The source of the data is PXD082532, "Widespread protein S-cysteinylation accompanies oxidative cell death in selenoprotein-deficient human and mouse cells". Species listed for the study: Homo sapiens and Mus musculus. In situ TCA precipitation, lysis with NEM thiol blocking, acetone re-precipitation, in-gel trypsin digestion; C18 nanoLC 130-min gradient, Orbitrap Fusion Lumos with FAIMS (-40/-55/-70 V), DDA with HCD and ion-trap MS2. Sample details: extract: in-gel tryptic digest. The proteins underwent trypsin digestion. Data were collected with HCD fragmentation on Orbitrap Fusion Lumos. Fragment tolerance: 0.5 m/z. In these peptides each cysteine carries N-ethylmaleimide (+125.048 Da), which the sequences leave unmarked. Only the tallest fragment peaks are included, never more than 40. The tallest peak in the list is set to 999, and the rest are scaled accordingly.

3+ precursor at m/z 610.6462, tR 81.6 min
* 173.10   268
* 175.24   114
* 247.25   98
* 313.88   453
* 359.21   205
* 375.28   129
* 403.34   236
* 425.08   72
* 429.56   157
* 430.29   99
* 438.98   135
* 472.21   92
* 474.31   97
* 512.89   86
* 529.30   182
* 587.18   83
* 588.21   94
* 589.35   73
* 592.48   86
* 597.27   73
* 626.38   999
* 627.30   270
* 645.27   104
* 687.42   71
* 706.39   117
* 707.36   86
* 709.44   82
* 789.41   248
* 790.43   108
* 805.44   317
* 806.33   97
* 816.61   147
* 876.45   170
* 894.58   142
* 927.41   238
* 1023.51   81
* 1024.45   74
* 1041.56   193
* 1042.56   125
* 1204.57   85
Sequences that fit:
1) [Acetyl]-HIVLSGGSTM[Oxidation]YPGLPSR - 75%
Measured neutral mass: 1828.917 Da
Marked peaks:
mz,ion
175.24,y1
359.21,y3
472.21,y4
529.30,y5
626.38,y6
313.88,y6++
789.41,y7
592.48,b5
706.39,b7
894.58,b9
1041.56,b10
1204.57,b11
876.45,b9-H2O
438.98,b9-H2O++
1023.51,b10-H2O
627.30,y6 M+1
790.43,y7 M+1
1042.56,b10 M+1